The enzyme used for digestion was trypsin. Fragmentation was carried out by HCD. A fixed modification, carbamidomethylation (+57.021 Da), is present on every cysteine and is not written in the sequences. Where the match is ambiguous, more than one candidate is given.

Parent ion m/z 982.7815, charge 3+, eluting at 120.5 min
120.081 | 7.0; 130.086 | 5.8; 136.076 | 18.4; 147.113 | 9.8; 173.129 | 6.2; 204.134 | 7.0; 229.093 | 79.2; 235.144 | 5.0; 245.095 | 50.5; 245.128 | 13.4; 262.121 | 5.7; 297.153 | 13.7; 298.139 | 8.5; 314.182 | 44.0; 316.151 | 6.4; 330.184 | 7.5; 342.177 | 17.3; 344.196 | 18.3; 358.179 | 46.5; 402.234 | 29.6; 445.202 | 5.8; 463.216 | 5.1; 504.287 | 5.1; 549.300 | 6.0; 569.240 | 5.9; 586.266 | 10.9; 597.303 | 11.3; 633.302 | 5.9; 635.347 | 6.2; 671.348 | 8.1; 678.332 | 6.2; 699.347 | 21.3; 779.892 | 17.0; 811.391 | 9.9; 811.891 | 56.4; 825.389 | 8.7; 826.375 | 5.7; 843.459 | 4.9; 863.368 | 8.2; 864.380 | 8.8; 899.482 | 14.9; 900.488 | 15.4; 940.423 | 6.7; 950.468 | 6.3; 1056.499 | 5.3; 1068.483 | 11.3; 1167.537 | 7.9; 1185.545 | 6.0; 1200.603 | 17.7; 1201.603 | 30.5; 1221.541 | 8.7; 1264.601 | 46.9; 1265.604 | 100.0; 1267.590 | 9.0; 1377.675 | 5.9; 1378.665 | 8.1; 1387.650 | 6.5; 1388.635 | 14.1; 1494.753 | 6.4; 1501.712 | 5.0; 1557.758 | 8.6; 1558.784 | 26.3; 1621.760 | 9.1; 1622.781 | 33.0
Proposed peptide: YVAGGGYNVGNYYLQCVQDFDSETVK [highly likely]
Mods: only the fixed ones
Calculated mass: 2945.3178 Da
Matched intensity: 11%
Observed mass: 2945.323 Da
Interpreted peaks:
  136.076 immonium Y
  245.128 b2-H2O
  1068.483 y9
  147.113 y1
  864.380 b9-NH3
  1221.541 y20(2+)
  825.389 y7
  1167.537 y10
  120.081 immonium F
  940.423 y8
  678.332 y6
  130.086 y1-NH3
  235.144 a2